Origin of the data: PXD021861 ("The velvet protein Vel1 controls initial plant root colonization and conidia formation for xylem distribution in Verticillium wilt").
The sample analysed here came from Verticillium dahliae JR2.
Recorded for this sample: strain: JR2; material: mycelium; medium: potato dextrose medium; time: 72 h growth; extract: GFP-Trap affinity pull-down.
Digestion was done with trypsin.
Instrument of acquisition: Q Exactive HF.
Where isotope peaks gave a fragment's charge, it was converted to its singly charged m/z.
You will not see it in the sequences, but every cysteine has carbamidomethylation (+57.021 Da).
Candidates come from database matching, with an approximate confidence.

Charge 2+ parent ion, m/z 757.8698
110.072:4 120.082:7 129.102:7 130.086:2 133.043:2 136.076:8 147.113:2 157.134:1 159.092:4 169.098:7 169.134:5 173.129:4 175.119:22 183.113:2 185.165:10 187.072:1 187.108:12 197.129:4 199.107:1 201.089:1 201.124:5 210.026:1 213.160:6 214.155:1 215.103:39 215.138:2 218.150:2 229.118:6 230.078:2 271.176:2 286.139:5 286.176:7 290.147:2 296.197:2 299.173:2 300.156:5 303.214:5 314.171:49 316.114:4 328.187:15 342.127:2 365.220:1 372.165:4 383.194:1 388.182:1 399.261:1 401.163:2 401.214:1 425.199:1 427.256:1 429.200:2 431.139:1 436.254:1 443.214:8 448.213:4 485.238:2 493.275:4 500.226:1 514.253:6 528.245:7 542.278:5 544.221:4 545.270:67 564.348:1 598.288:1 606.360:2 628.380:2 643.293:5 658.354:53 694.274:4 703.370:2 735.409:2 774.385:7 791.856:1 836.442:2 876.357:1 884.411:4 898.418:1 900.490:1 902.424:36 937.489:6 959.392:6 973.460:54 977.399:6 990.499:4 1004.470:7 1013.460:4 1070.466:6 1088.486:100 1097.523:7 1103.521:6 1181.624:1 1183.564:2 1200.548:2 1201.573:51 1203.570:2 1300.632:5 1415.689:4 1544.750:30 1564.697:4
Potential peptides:
1) VDVLDAEDLPSADR - near certain
PTMs: none
Elemental formula: C63H103N17O26
Theoretical neutral mass: 1513.7260 Da
Mass error: -0.6 ppm
Explained intensity: 71%
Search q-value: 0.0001
Neutral mass: 1513.725 Da
Order not shown by the fragments: V1-D2, E7-D8, S11-A12
Peak labels:
mz,ion
175.119,y1
290.147,y2
448.213,y4
545.270,y5
658.354,y6
902.424,y8
973.460,y9
1088.486,y10
1201.573,y11
1300.632,y12
215.103,b2
314.171,b3
427.256,b4
542.278,b5
528.245,y5-NH3
884.411,y8-H2O
1183.564,y11-H2O
187.108,a2
286.176,a3
399.261,a4
185.165,int(VL-CO)
187.072,int(DA)
201.089,int(AE)
201.124,int(LD-CO)
213.160,int(VL)
229.118,int(LD)
300.156,int(LDA)
316.114,int(DAE)
328.187,int(DVL)
429.200,int(LDAE)
431.139,int(DAED)
443.214,int(DVLD)